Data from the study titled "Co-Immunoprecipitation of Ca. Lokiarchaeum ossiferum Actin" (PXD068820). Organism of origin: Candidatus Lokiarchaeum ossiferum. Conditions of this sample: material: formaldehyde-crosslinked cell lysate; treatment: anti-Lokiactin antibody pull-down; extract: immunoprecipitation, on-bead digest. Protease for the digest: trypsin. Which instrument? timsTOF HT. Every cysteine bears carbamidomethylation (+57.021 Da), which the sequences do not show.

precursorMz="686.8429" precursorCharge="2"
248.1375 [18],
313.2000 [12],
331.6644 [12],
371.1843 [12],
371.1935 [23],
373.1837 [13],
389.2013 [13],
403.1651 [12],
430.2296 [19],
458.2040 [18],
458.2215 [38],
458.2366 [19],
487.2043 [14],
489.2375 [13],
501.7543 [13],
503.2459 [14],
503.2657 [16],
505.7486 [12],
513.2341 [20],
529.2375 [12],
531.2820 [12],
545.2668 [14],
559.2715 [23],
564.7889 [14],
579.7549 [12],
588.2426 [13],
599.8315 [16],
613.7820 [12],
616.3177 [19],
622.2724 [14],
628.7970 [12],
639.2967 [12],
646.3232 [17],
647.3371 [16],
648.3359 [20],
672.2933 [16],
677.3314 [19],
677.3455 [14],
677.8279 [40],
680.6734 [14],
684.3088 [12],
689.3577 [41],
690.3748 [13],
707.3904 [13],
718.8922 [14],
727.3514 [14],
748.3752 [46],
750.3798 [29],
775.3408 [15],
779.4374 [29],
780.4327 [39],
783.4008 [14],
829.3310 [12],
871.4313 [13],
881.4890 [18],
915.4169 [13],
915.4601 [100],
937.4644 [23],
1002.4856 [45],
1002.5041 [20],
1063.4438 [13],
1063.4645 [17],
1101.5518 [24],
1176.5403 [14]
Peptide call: N(deam)GVVSPEPGFGSPK
Probability correct: 50%
Precursor neutral mass: 1371.671 Da
Identified fragments: {"b4": 371.1935, "a5": 430.2296, "b5": 458.2215, "y9++": 458.2366, "y10++": 501.7543, "parent-H2O++": 677.8279, "b7": 684.3088, "y7": 689.3577, "y9": 915.4601, "y10": 1002.4856, "y11": 1101.5518}